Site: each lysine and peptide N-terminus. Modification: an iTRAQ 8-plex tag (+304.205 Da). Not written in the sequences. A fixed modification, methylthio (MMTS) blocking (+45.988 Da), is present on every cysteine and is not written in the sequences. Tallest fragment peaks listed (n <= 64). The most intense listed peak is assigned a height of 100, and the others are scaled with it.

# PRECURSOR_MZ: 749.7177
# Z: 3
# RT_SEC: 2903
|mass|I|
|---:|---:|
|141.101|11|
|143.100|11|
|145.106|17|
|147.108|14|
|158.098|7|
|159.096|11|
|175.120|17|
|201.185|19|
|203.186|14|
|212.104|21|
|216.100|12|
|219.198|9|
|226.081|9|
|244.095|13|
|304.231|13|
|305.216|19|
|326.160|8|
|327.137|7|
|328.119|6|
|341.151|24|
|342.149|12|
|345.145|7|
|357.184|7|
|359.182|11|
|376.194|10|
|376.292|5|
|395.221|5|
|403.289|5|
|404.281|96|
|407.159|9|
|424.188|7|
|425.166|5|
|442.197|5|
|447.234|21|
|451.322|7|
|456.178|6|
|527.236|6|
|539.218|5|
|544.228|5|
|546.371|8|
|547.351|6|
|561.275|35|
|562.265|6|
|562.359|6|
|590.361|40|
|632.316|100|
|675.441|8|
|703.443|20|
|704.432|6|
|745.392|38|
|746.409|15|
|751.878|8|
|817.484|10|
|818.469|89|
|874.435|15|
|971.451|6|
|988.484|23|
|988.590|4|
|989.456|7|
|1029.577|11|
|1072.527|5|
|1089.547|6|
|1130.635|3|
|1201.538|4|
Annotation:
175.12 → y1
376.19 → y3
447.23 → y4
561.28 → y5
632.32 → y6
745.39 → y7
874.44 → y8
988.48 → y9
1089.55 → y10
404.28 → b1
590.36 → b2
703.44 → b3
818.47 → b4
1029.58 → b6
971.45 → y9-NH3
1201.54 → y11-NH3
376.29 → a1
562.36 → a2
675.44 → a3
212.10 → int. PN
216.10 → int. TN
226.08 → int. NE-H2O
244.10 → int. NE
442.20 → int. PNET
Candidate: VWLDPNETNEIANANSR
Probability correct: 99%
Molecular formula: C89[13C]7H151N28[15N]O33
Calculated mass: 2246.1234 Da
Matched intensity: 62%
Cleavages seen: 14 of 16
Taxon: Homo sapiens
Neutral mass: 2246.131 Da
Residues the ladder does not order: P5-N6, N15-S16

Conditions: organism=Homo sapiens. Experimental condition: strain: Calu-3; material: cells. Digestion of the proteins employed trypsin. Measured on TripleTOF 5600.